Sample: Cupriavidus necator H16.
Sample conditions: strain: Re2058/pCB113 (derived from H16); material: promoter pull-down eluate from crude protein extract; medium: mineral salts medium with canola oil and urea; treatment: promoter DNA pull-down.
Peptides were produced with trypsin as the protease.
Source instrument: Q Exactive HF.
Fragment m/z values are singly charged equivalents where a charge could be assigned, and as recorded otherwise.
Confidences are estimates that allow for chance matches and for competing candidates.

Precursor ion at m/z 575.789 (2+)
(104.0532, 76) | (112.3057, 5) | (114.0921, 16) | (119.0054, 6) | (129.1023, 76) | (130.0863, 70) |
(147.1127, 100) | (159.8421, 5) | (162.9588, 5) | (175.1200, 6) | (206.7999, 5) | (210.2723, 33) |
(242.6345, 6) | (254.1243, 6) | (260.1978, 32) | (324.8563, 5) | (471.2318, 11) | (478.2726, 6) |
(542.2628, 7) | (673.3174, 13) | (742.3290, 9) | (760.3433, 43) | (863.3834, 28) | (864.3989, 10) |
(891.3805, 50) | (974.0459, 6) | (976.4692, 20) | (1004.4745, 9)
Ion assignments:
* 147.1127 = y(1) +K
* 260.1978 = y(2) +L
* 478.2726 = y(4) +SM
* 471.2318 = b(4)
* 542.2628 = b(5) +A
* 673.3174 = b(6) +M
* 760.3433 = b(7) +S
* 891.3805 = b(8) +M
* 1004.4745 = b(9) +L
* 129.1023 = y(1)-H2O
* 130.0863 = y(1)-NH3
* 863.3834 = y(8)-NH3
* 254.1243 = b(2)-NH3
* 742.3290 = b(7)-H2O
* 976.4692 = a(9)
* 104.0532 = immonium M
Best hit: NRAEAMSMLK
Est. probability: 99%
Formula: C46H83N15O15S2
Bond coverage: 6 of 9
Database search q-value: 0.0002
Source protein: Peptide chain release factor 2 (prfB, A0AAE5ZBJ8)
Position in protein: 285-294
Protein's organism: Cupriavidus necator
Observed mass: 1149.563 Da